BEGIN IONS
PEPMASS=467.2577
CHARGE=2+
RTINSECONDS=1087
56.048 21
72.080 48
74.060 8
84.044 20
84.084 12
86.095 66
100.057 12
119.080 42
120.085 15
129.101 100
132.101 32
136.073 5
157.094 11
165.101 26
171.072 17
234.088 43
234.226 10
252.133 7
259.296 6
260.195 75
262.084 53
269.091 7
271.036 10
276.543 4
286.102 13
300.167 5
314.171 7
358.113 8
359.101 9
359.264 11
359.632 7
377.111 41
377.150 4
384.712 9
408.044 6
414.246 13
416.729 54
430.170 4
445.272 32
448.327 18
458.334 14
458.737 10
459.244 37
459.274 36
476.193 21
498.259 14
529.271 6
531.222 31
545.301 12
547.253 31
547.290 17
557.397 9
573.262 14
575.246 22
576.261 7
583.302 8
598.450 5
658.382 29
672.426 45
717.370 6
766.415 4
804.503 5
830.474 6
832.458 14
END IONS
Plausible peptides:
#1 TC[Carbamidomethyl]DVVVKL	0.99
Calculated mass: 932.5001 Da | Share of listed intensity explained: 46% | Cleavage: one end was not made by the enzyme | Order not shown by the fragments: none
Identified fragments: 72.080 imm. V; 74.060 a1; 86.095 imm. L/I; 132.101 y1; 234.088 a2; 260.195 y2; 262.084 b2; 314.171 internal DVV; 359.101 b3-H2O; 359.264 y3; 377.111 b3; 416.729 y7(2+); 458.334 y4; 458.737 prec-NH3(2+); 547.253 a5; 557.397 y5; 575.246 b5; 672.426 y6; 832.458 y7

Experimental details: Digestion enzyme: trypsin. The fragmentation method was CID.